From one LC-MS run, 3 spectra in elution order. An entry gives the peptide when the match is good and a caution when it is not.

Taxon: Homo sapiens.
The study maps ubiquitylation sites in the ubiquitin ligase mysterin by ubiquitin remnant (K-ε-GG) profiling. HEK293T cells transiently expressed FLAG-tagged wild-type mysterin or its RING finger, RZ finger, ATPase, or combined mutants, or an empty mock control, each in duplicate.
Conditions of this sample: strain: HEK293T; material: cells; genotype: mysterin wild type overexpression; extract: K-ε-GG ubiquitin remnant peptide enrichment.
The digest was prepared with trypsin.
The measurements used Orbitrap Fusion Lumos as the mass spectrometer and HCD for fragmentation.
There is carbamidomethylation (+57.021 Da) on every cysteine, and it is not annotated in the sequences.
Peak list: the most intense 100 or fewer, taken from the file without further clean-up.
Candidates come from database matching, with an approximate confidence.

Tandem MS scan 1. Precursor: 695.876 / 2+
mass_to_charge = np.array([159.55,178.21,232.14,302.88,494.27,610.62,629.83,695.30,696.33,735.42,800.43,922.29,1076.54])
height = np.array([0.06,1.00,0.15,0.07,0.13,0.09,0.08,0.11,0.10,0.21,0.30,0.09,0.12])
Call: ELNGK[GG]QIYVGR [0.90]
Fragment matches:
232.14,y2
494.27,y4
735.42,y6

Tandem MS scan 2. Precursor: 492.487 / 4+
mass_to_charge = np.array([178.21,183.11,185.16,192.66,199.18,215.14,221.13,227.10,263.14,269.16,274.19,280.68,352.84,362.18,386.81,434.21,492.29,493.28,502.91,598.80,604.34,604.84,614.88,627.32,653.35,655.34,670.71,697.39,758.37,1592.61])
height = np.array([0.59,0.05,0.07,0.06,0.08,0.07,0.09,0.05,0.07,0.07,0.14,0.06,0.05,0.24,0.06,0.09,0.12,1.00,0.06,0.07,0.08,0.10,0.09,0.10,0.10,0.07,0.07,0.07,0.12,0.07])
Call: MK[GG]QFAQDFVMHTDVR [0.60]
Fragment matches:
274.19,y2
627.32,y5
758.37,y6

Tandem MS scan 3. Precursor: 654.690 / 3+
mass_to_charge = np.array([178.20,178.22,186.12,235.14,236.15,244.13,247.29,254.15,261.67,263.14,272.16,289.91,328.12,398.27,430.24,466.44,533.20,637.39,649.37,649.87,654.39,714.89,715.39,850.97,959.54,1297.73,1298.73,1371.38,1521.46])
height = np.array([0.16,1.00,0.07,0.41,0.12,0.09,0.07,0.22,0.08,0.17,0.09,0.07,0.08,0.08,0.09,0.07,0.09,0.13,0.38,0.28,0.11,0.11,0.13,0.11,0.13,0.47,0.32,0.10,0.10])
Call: YVASLMPLQK[GG]SISPWK [0.80]; else YVASLMPLQKSISPWK[GG] [0.10]
Too few site-determining ions to place the modification firmly.
Fragment matches for the first candidate:
235.14,a2
236.15,a2 isotope
254.15,internal-ASL-H2O
263.14,b2
272.16,internal-ASL
430.24,y3
649.37,y10(2+)
649.87,y10(2+) isotope
714.89,y11(2+)
715.39,y11(2+) isotope
959.54,y7
1297.73,y10
1298.73,y10 isotope